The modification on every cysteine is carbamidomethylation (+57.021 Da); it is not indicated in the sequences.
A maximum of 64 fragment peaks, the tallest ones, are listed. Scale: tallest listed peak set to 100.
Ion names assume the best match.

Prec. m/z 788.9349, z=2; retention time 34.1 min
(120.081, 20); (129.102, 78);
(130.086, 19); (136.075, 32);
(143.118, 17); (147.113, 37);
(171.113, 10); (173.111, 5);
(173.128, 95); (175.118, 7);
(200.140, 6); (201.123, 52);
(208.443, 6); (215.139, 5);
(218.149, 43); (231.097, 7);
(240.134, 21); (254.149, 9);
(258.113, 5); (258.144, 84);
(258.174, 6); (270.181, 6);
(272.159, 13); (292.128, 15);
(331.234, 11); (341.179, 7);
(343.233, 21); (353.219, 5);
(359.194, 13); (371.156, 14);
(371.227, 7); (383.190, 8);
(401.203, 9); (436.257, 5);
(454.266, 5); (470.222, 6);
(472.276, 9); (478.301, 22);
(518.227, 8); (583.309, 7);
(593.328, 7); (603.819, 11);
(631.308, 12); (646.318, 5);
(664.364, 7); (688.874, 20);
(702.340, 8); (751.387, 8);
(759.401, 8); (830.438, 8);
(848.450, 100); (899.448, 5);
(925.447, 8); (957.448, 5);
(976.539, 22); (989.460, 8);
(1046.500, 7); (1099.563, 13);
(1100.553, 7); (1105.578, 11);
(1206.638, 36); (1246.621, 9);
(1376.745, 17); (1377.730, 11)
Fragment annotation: immonium F 120.081 | y1-H2O 129.102 | y1-NH3 130.086 | GI-CO internal 143.118 | y1 147.113 | GI internal 171.113 | a2 173.128 | y2-H2O 200.140 | b2 201.123 | IT internal 215.139 | y2 218.149 | TE internal 231.097 | b3-H2O 240.134 | GIT-H2O internal 254.149 | b3 258.144 | VGI internal 270.181 | GIT internal 272.159 | y3 331.234 | TEK-H2O internal 341.179 | a4 343.233 | b4-H2O 353.219 | TEK internal 359.194 | PSAD internal 371.156 | b4 371.227 | GITE internal 401.203 | b5-H2O 454.266 | b5 472.276 | y4 478.301 | PSADF internal 518.227 | b6-H2O 583.309 | y5 593.328 | y11(2+) 603.819 | PSADFL internal 631.308 | y6 664.364 | y13(2+) 688.874 | y8-H2O 830.438 | y8 848.450 | y9 976.539 | b11 1099.563 | y10 1105.578 | y11 1206.638 | b12 1246.621 | y13 1376.745
Peptide call: TVGITEKPSADFLAK
How sure: high
Explained intensity: 84%
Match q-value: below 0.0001
Measured neutral mass: 1575.855 Da

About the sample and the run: Peptides were generated by digestion with trypsin. Fragmentation by HCD; spectra measured on Q Exactive.